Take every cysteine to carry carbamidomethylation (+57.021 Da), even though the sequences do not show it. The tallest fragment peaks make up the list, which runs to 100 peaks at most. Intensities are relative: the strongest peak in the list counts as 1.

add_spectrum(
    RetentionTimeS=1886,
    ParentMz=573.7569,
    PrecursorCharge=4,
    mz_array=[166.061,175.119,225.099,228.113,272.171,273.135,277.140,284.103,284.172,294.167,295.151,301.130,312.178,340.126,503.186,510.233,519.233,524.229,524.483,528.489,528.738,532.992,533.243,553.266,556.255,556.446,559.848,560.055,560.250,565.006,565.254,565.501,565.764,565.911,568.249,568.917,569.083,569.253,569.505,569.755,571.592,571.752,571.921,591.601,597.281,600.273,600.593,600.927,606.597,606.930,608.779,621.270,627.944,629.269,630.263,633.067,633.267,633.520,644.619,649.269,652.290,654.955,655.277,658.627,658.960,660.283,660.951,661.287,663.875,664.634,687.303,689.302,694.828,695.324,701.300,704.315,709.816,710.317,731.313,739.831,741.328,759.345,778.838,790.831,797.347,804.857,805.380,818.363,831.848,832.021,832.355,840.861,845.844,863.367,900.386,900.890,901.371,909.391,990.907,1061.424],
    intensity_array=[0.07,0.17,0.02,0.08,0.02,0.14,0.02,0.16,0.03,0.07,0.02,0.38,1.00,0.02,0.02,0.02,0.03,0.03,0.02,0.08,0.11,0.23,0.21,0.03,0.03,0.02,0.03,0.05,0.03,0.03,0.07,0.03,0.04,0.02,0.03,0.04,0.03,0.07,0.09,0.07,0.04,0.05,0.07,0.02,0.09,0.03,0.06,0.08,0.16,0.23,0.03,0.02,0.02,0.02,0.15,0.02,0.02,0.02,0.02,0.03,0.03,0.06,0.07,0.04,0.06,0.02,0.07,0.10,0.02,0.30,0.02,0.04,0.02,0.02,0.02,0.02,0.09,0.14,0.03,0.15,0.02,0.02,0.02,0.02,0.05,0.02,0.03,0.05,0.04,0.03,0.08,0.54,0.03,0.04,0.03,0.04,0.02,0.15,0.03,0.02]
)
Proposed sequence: YHSDFNRQDRFHDFDHR [0.90]
Modified residues: none | Chemical formula: C100H134N34O30 | Mass error: -0.9 ppm | Backbone bonds with an ion: 6 of 16 | Organism: Homo sapiens
Peak identities: y1 175.119, a2 273.135, y2-H2O 294.167, y2-NH3 295.151, b2 301.130, y2 312.178, internal HSD 340.126, b4 503.186, y16++++ 532.992, internal DFNR 533.243, p-H2O++++ 569.253, p-NH3++++ 569.505, p-NH3++++ iso1 569.755, y13+++ 597.281, b15+++ 660.951, b15+++ iso1 661.287, y15+++ 664.634, y5 689.302, y16+++ 710.317

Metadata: Source organism: Homo sapiens. Recorded for this sample: strain: U2OS; treatment: hydroxyurea; time: 2 h; extract: His10-SUMO-2 conjugate purification (denaturing). Digestion protease: trypsin. Note that fragmentation was by HCD.